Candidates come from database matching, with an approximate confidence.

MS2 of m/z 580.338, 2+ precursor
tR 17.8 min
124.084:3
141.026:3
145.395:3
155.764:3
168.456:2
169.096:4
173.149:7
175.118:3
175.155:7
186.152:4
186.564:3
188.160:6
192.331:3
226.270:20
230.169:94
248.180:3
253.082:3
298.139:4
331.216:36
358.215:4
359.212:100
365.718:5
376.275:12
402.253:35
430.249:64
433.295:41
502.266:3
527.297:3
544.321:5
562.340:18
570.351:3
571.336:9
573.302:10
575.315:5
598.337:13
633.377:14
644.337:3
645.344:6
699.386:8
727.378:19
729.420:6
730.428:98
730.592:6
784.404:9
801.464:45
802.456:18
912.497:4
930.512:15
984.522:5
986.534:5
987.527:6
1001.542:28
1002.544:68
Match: (+229.16)-EAPAEGK(+229.16)
P(correct): 99%
PTMs: a TMT 6/10/11-plex tag on the N-terminus and a TMT 6/10/11-plex tag on K7 | Matched intensity: 70% | Bonds covered: 6 of 6 | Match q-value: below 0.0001 | Observed mass: 1158.661 Da | Residues the ladder does not order: none
Explained peaks: 376.275 (y1 +K(+229.16)); 433.295 (y2 +G); 562.340 (y3 +E); 633.377 (y4 +A); 730.428 (y5 +P); 365.718 (y5(2+)); 801.464 (y6 +A); 359.212 (b1 +(+229.16)-E); 430.249 (b2 +A); 527.297 (b3 +P); 598.337 (b4 +A); 727.378 (b5 +E); 784.404 (b6 +G); 544.321 (y3-18); 331.216 (a1); 402.253 (a2); 699.386 (a5); 571.336 (parent-18(2+)); 169.096 (internal AP); 298.139 (internal PAE); 230.169 (whole tag)

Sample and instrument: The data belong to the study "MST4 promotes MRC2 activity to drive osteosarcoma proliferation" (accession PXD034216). Sampled organism(s): Homo sapiens. Sample conditions: strain: SaOS-2; material: osteosarcoma cells; tmt mix: MST4 overexpression and empty vector control, three replicates each. Proteolysis: trypsin. MS instrument: Orbitrap Fusion | fragmentation: HCD.